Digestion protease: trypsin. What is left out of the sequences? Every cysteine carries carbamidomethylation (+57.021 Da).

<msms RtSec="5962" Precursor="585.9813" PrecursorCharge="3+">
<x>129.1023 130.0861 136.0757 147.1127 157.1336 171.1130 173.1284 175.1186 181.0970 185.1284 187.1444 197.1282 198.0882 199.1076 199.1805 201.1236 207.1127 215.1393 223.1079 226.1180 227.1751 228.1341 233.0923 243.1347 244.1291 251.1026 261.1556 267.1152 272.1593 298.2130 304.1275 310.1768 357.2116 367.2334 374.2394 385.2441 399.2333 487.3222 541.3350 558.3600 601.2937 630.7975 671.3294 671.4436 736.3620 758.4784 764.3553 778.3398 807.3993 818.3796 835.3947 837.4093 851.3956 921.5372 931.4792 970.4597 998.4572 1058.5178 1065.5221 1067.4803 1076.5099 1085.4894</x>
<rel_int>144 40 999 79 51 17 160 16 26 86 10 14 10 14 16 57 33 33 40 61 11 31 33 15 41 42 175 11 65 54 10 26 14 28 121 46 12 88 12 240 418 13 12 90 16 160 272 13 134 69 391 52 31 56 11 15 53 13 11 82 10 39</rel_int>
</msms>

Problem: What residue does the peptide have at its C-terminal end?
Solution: Lysine, i.e. K.

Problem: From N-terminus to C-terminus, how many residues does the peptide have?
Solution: 15 residues.

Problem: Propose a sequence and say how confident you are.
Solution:
#1 RLESDYAYSIALLNK, probability 99%

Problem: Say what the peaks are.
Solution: 129.10 -> y1-H2O; 130.09 -> y1-NH3; 136.08 -> imm(Y); 147.11 -> y1; 157.13 -> int(IA-CO); 173.13 -> int(SI-CO); 185.13 -> int(IA); 199.18 -> int(LL-CO); 201.12 -> int(SI); 215.14 -> int(LE-CO); 223.11 -> int(YS-CO); 227.18 -> int(LL); 228.13 -> int(LN); 233.09 -> int(YS-H2O); 243.13 -> int(LE); 244.13 -> y2-NH3; 251.10 -> int(YS); 261.16 -> y2; 272.16 -> int(SIA); 298.21 -> int(IAL); 357.21 -> y3-NH3; 374.24 -> y3; 385.24 -> int(SIAL); 399.23 -> b3; 487.32 -> y4; 541.34 -> y5-NH3; 558.36 -> y5; 601.29 -> b5; 671.44 -> y6; 736.36 -> a6; 758.48 -> y7; 764.36 -> b6; 807.40 -> a7; 835.39 -> b7; 921.54 -> y8; 970.46 -> a8; 998.46 -> b8; 1067.48 -> b9-H2O; 1085.49 -> b9

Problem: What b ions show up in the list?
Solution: b3, b5, b6, b7, b8 and b9.

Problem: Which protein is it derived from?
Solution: Efflux RND transporter periplasmic adaptor subunit HefB (hefB, A0A7K1P0V9, Helicobacter pylori), residues 111 to 125.

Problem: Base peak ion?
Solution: The signal at m/z 136.0757 corresponds to imm(Y), namely the immonium ion of tyrosine.

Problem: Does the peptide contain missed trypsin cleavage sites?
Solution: 1 (after R1).